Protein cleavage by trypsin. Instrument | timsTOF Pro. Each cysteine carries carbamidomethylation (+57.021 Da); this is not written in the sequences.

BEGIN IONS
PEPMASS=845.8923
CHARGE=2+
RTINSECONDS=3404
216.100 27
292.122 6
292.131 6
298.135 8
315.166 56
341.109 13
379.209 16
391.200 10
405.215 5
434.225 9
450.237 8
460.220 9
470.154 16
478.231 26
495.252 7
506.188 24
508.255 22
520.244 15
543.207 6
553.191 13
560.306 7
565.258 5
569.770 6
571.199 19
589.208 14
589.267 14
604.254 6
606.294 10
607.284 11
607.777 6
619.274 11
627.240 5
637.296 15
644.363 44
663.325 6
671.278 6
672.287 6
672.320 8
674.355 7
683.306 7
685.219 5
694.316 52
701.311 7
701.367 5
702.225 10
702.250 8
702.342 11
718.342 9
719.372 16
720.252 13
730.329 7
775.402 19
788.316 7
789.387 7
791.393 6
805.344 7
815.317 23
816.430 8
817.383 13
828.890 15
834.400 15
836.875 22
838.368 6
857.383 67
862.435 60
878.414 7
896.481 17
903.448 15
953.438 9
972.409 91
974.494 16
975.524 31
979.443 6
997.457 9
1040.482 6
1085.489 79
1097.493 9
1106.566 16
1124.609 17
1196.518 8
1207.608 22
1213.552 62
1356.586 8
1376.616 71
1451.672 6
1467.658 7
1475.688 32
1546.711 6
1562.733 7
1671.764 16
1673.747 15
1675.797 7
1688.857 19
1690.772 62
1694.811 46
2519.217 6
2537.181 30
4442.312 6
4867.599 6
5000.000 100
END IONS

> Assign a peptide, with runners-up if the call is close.
SQVYQLDYGEEFGR, probability 99%

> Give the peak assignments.
379.209 [y3] | 508.255 [y4] | 637.296 [y5] | 694.316 [y6] | 857.383 [y7] | 972.409 [y8] | 1085.489 [y9] | 1213.552 [y10] | 607.284 [y10(2+)] | 1376.616 [y11] | 1475.688 [y12] | 216.100 [b2] | 315.166 [b3] | 478.231 [b4] | 606.294 [b5] | 719.372 [b6] | 834.400 [b7] | 997.457 [b8] | 1196.518 [y10-17] | 298.135 [b3-17] | 460.220 [b4-18] | 589.267 [b5-17] | 701.367 [b6-18] | 702.342 [b6-17] | 817.383 [b7-17] | 979.443 [b8-18] | 450.237 [a4] | 836.875 [p-18(2+)] | 1690.772 [p] | 292.131 [internal-YQ] | 391.200 [internal-QVY] | 405.215 [internal-YQL] | 520.244 [internal-YQLD]

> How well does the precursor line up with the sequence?
The m/z should be 845.8890 in theory, so the error is +3.9 ppm.

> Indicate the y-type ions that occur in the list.
y3, y4, y5, y6, y7, y8, y9, y10, y11 and y12.

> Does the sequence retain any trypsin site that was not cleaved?
No missed cleavages.

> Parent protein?
serine--tRNA ligase (XAT740_LOCUS13928, A0A814HRT4, Adineta ricciae), residues 240 to 253; number of other genes with the same peptide: 7.